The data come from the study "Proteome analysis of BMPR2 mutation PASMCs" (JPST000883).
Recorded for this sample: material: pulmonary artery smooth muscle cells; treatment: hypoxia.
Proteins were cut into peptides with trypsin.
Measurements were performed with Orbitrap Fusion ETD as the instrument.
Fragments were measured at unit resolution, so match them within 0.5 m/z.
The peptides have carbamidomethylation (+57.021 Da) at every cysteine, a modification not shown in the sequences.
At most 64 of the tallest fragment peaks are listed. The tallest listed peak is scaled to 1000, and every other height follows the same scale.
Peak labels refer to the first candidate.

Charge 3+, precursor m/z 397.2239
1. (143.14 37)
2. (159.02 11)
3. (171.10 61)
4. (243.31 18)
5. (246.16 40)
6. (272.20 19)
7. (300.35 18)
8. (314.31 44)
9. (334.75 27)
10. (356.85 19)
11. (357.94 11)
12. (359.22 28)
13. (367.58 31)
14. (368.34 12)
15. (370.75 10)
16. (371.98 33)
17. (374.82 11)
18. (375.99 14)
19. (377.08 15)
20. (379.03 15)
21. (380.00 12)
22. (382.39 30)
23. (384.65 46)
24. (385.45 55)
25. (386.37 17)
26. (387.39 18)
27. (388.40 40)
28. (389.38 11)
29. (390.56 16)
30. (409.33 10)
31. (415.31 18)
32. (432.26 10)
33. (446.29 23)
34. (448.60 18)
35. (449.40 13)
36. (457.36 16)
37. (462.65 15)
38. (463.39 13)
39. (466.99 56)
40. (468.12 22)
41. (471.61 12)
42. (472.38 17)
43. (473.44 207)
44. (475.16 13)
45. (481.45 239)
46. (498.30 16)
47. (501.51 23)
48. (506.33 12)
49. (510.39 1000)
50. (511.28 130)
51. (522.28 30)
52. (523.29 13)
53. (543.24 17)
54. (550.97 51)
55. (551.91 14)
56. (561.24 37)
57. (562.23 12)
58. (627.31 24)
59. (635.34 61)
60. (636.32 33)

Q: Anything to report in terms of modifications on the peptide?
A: No, there is none to report.

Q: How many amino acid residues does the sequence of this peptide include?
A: Residue count: 11.

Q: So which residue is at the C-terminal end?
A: Lysine [K].

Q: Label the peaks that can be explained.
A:
y8++: 466.99
y9++: 510.39
b2: 171.10
b9++: 473.44
b10++: 522.28
a2: 143.14

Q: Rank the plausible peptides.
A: AVSFANDLKPK, probability 99%

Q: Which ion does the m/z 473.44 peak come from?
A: That peak, m/z 473.44, is b9++: the first 9 residues (AVSFANDLK), charge 2+.

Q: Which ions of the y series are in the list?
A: y8 and y9.

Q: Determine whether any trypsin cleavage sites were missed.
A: Zero missed sites.

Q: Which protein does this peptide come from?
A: Isoform 2 of Inhibitor of nuclear factor kappa-B kinase-interacting protein (Ikbip, Q9DBZ1-2), residues 270 to 280.